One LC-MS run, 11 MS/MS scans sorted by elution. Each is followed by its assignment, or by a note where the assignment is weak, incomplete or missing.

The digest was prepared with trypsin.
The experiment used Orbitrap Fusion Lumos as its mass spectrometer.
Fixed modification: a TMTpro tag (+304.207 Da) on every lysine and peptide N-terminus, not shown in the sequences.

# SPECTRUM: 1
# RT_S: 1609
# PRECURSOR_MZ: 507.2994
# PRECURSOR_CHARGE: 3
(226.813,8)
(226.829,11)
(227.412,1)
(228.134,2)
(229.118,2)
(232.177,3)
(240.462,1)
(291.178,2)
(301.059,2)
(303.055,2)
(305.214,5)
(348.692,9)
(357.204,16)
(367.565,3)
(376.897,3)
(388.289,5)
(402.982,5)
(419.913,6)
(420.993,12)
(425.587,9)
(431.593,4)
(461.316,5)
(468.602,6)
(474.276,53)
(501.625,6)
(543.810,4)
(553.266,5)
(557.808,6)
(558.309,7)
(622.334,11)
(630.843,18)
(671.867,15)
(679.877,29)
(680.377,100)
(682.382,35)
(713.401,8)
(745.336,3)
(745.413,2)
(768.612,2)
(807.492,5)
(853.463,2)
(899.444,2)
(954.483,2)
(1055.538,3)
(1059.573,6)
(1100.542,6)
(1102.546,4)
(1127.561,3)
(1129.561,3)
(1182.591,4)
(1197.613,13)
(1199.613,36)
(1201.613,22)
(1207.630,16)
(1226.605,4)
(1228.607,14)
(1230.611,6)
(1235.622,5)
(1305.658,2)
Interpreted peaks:
807.49 → y4
1059.57 → y6 +HD
461.32 → b1 +R
713.40 → b3 +HD
357.20 → b3++
228.13 → y2-H2O
229.12 → y2-NH3
291.18 → b2-NH3++
348.69 → b3-NH3++
501.63 → parent-NH3+++
305.21 → tag ion
Likeliest peptide: RHDKEQV, 55%

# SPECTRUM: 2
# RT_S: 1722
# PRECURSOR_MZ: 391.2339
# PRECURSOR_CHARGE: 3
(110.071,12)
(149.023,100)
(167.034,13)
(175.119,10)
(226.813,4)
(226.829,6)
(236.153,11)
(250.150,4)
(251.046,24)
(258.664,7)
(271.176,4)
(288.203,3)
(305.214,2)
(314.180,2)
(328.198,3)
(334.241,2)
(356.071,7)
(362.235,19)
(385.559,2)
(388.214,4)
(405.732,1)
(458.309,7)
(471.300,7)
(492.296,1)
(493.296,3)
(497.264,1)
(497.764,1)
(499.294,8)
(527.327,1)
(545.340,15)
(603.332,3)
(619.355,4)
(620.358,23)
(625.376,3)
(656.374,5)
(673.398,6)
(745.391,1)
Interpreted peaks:
175.12 → y1 +R
288.20 → y2 +I
458.31 → y4 +GI
545.34 → y5 +S
673.40 → y6 +Q
405.73 → y7++ +H
362.24 → b1 +G
499.29 → b2 +H
250.15 → b2++
314.18 → b3++ +Q
271.18 → y2-NH3
527.33 → y5-H2O
656.37 → y6-NH3
328.20 → y6-H2O++
334.24 → a1
471.30 → a2
385.56 → parent-NH3+++
110.07 → imm(H)
305.21 → tag ion
Likeliest peptide: GHQSGIIR, 99%
Monoisotopic mass: 1170.6794 Da | Mass error: +0.4 ppm | Matched intensity: 34% | Bond coverage: 6 of 7 | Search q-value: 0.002

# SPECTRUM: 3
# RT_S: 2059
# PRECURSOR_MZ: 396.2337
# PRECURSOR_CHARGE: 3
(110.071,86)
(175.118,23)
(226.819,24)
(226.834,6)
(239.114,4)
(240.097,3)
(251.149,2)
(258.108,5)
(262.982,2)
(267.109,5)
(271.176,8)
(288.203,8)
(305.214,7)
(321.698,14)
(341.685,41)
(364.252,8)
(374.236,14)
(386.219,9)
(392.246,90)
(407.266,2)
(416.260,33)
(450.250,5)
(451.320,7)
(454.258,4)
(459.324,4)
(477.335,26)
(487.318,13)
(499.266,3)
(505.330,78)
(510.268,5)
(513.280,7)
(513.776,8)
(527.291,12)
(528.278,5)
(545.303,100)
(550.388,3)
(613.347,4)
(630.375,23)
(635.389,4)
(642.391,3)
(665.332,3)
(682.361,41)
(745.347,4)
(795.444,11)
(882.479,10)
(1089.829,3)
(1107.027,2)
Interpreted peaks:
175.12 → y1 +R
288.20 → y2 +L
416.26 → y3 +Q
545.30 → y4 +E
682.36 → y5 +H
341.69 → y5++
795.44 → y6 +L
392.25 → b1 +S
505.33 → b2 +L
642.39 → b3 +H
321.70 → b3++
386.22 → b4++ +E
450.25 → b5++ +Q
271.18 → y2-NH3
527.29 → y4-H2O
528.28 → y4-NH3
665.33 → y5-NH3
487.32 → b2-H2O
364.25 → a1
477.34 → a2
239.11 → internal-HE-CO
240.10 → internal-EQ-H2O
251.15 → internal-LH
258.11 → internal-EQ
267.11 → internal-HE
110.07 → imm(H)
305.21 → tag ion
Likeliest peptide: SLHEQLR, 99%
Monoisotopic mass: 1185.6791 Da | Mass error: +0.2 ppm | Matched intensity: 82% | Bond coverage: 6 of 6 | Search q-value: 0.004

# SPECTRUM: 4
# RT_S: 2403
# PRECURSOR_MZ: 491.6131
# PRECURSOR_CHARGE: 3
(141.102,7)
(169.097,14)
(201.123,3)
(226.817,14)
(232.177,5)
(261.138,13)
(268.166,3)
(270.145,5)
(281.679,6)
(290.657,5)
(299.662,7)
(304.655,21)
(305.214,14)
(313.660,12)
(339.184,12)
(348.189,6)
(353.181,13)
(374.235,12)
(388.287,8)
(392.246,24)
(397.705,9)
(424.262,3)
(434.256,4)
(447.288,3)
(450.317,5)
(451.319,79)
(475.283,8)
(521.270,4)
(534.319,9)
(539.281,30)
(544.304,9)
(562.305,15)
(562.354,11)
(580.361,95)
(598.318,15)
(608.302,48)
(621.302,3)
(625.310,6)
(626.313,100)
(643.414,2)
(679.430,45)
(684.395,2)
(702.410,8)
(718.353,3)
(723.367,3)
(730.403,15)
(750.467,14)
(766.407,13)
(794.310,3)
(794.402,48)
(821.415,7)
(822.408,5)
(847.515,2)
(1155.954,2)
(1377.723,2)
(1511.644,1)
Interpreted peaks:
451.32 → y1 +K
580.36 → y2 +E
679.43 → y3 +V
750.47 → y4 +A
847.52 → y5 +P
424.26 → y5++
392.25 → b1 +S
539.28 → b2 +M(+15.99)
626.31 → b3 +S
723.37 → b4 +P
794.40 → b5 +A
562.35 → y2-H2O
281.68 → y2-H2O++
475.28 → b2-CH4SO
521.27 → b2-H2O
608.30 → b3-H2O
730.40 → b5-CH4SO
598.32 → a3
766.41 → a5
141.10 → internal-PA-CO
169.10 → internal-PA
268.17 → internal-PAV
305.21 → tag ion
Likeliest peptide: SM(+15.99)SPAVEK, 99%
Monoisotopic mass: 1471.8202 Da | Mass error: -1.8 ppm | Matched intensity: 72% | Bond coverage: 7 of 7 | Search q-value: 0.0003

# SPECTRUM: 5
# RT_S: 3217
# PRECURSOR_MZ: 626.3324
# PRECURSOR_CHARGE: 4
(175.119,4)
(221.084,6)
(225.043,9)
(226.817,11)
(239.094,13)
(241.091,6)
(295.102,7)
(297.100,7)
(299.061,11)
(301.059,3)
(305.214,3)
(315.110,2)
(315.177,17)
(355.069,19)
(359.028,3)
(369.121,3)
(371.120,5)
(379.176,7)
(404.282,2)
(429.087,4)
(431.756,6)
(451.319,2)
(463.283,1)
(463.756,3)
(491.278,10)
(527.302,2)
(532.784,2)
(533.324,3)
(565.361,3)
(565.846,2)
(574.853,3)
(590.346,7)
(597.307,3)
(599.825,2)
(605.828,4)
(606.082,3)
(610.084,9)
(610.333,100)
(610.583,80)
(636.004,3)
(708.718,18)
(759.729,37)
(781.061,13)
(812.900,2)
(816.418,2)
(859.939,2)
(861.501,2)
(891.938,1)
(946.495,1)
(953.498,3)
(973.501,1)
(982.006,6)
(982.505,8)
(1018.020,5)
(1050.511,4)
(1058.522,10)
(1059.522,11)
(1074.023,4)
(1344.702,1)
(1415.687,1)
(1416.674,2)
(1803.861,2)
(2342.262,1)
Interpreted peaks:
175.12 → y1 +R
379.18 → y3 +GM(+15.99)
463.76 → y5++ +KD
404.28 → b1 +V
533.32 → b2 +E
590.35 → b3 +G
861.50 → b6 +ISA
565.85 → b8++ +LR
708.72 → b14+++
315.18 → y3-CH4SO
239.09 → y4-NH3++
431.76 → y5-CH4SO++
812.90 → y11-NH3++
891.94 → y13-NH3++
610.33 → parent-CH4SO++++
305.21 → tag ion
610.58 → parent-CH4SO++++ isotope
Likeliest peptide: VEGISALRDESDKDGM(+15.99)R, 90%
Monoisotopic mass: 2501.3041 Da | Mass error: -1.4 ppm | Matched intensity: 51% | Bond coverage: 8 of 16 | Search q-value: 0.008

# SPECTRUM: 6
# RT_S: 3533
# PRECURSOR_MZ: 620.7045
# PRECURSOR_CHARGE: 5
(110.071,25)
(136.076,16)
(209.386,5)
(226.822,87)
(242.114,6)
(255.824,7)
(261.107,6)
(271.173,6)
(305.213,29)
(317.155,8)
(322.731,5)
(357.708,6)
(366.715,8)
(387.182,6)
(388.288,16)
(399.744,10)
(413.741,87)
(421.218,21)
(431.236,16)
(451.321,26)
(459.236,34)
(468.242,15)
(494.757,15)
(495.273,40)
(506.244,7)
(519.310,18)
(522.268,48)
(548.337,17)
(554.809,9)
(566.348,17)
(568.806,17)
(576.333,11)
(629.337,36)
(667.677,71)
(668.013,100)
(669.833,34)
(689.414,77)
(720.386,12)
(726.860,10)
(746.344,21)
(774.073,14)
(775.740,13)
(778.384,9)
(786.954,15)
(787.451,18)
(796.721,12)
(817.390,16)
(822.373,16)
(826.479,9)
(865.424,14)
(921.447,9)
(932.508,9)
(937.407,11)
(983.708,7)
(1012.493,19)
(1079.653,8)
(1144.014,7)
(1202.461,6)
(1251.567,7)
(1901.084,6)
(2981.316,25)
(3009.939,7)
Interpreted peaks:
519.31 → b2 +VD
576.33 → b3 +G
689.41 → b4 +L
826.48 → b5 +H
413.74 → b5++
495.27 → b6++ +Y
568.81 → b7++ +F
669.83 → b9++ +SD
726.86 → b10++ +N
421.22 → y3-CH4SO
522.27 → y4-CH4SO
822.37 → y7-CH4SO
937.41 → y8-CH4SO
548.34 → a3
110.07 → imm(H)
136.08 → imm(Y)
305.21 → tag ion
Likeliest peptide: VDGLHYFSDNKDVDGDQTYM(+15.99)R, 90%
Monoisotopic mass: 3098.4901 Da | Mass error: -1.3 ppm | Matched intensity: 38% | Bond coverage: 8 of 20 | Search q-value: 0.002

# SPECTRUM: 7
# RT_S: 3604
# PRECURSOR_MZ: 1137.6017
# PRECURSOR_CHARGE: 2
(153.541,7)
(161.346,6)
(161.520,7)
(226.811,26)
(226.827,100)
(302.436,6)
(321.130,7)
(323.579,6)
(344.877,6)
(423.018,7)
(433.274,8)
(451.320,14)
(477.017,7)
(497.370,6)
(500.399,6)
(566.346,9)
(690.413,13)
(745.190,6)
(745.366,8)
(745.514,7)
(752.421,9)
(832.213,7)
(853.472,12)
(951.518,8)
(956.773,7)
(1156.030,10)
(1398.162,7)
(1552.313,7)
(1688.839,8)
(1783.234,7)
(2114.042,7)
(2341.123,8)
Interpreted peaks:
451.32 → y1 +K
566.35 → y2 +D
752.42 → y3 +W
951.52 → y5 +AQ
433.27 → b1 +Q
690.41 → b4 +TGV
853.47 → b5 +Y
Likeliest peptide: QTGVYVQDQAQWDK, 99%
Monoisotopic mass: 2273.1937 Da | Mass error: -2.2 ppm | Matched intensity: 20% | Bond coverage: 7 of 13 | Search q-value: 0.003

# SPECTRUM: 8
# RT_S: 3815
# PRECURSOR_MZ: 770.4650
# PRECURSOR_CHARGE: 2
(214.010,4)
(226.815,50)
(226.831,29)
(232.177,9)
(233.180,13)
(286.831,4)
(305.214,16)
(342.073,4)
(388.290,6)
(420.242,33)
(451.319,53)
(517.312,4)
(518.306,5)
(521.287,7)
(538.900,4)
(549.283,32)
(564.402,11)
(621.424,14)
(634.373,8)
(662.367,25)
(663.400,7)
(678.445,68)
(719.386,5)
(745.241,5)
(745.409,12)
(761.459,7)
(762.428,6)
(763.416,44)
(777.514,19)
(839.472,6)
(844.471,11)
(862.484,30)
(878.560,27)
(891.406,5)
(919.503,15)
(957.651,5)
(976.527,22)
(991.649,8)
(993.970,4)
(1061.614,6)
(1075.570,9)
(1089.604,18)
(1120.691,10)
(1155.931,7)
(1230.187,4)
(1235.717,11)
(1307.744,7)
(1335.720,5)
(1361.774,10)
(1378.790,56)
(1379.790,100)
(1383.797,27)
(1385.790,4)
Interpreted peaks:
451.32 → y1 +K
564.40 → y2 +I
621.42 → y3 +G
678.45 → y4 +G
777.51 → y5 +V
878.56 → y6 +T
991.65 → y7 +L
1120.69 → y8 +E
420.24 → b1 +D
549.28 → b2 +E
662.37 → b3 +L
763.42 → b4 +T
862.48 → b5 +V
919.50 → b6 +G
976.53 → b7 +G
1089.60 → b8 +I
745.41 → b4-H2O
844.47 → b5-H2O
521.29 → a2
634.37 → a3
1061.61 → a8
761.46 → parent-H2O++
305.21 → tag ion
Likeliest peptide: DELTVGGIK, 99%
Monoisotopic mass: 1538.9165 Da | Mass error: -0.7 ppm | Matched intensity: 54% | Bond coverage: 8 of 8 | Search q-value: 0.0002

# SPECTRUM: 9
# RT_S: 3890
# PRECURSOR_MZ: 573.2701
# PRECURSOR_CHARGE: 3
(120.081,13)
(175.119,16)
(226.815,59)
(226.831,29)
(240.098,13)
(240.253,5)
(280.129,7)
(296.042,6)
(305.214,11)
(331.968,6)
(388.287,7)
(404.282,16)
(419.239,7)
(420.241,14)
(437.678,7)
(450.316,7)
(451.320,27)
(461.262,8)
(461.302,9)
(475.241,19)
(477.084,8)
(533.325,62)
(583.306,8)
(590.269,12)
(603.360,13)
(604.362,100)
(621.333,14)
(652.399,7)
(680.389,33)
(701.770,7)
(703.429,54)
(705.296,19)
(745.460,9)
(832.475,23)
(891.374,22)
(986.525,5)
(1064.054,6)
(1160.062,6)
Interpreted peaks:
175.12 → y1 +R
475.24 → y3 +YH
590.27 → y4 +D
705.30 → y5 +D
891.37 → y6 +W
404.28 → b1 +V
533.33 → b2 +E
680.39 → b3 +F
437.68 → y6-NH3++
652.40 → a3
120.08 → imm(F)
305.21 → tag ion
Likeliest peptide: VEFM(+15.99)WDDYHR, 99%
Monoisotopic mass: 1716.7891 Da | Mass error: -0.4 ppm | Matched intensity: 34% | Bond coverage: 8 of 9 | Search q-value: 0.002

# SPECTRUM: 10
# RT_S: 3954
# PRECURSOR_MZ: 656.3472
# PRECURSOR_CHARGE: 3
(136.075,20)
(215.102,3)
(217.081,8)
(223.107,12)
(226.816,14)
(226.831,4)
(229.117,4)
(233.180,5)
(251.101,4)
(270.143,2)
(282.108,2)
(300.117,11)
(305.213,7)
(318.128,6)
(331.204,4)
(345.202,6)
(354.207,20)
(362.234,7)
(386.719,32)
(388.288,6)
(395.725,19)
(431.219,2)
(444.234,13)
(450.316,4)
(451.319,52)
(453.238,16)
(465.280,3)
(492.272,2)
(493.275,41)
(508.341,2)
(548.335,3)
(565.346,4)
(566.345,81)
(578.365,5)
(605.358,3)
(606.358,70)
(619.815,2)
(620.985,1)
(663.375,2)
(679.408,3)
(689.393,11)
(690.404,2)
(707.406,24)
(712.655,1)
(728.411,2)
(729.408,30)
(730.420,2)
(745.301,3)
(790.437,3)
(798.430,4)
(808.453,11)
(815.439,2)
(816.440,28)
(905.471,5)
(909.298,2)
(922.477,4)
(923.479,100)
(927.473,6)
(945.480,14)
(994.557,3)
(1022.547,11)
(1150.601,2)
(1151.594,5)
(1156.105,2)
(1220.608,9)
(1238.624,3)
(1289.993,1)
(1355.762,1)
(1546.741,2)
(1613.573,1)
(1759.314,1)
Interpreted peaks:
451.32 → y1 +K
566.35 → y2 +D
729.41 → y3 +Y
816.44 → y4 +S
945.48 → y5 +E
362.23 → b1 +G
493.28 → b2 +M
606.36 → b3 +L
707.41 → b4 +T
808.45 → b5 +T
923.48 → b6 +D
1022.55 → b7 +V
1151.59 → b8 +E
1238.62 → b9 +S
548.34 → y2-H2O
798.43 → y4-H2O
927.47 → y5-H2O
689.39 → b4-H2O
790.44 → b5-H2O
905.47 → b6-H2O
1220.61 → b9-H2O
465.28 → a2
578.37 → a3
679.41 → a4
994.56 → a7
215.10 → internal-DV
217.08 → internal-TD
223.11 → internal-SY-CO
229.12 → internal-VE
251.10 → internal-SY
300.12 → internal-TTD-H2O
318.13 → internal-TTD
136.08 → imm(Y)
305.21 → tag ion
Likeliest peptide: GMLTTDVESYDK, 99%
Monoisotopic mass: 1966.0214 Da | Mass error: -0.8 ppm | Matched intensity: 75% | Bond coverage: 11 of 11 | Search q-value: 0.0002

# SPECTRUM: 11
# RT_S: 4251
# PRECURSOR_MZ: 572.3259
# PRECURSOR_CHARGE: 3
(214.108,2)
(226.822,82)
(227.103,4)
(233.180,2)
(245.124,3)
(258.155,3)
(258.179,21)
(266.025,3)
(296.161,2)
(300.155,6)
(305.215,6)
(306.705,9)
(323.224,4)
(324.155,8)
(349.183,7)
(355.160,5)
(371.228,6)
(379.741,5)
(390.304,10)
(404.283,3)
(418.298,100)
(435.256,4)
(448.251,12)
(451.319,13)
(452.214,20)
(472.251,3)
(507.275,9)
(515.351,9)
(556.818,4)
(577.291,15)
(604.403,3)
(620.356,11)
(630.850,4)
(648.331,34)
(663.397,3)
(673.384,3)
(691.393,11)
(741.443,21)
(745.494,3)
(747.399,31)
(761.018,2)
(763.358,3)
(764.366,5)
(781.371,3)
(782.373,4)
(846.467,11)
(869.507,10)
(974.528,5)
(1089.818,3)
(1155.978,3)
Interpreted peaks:
349.18 → y3 +SSR
448.25 → y4 +V
577.29 → y5 +E
648.33 → y6 +A
747.40 → y7 +V
846.47 → y8 +V
974.53 → y9 +Q
418.30 → b1 +L
515.35 → b2 +P
741.44 → b4 +PE
869.51 → b5 +Q
245.12 → y2-NH3
390.30 → a1
227.10 → internal-PE
300.16 → internal-VAE
324.16 → internal-PPE
355.16 → internal-PEQ
452.21 → internal-PPEQ
305.22 → tag ion
Likeliest peptide: LPPEQVVAEVSSR, 99%
Monoisotopic mass: 1713.9586 Da | Mass error: -1.6 ppm | Matched intensity: 57% | Bond coverage: 9 of 12 | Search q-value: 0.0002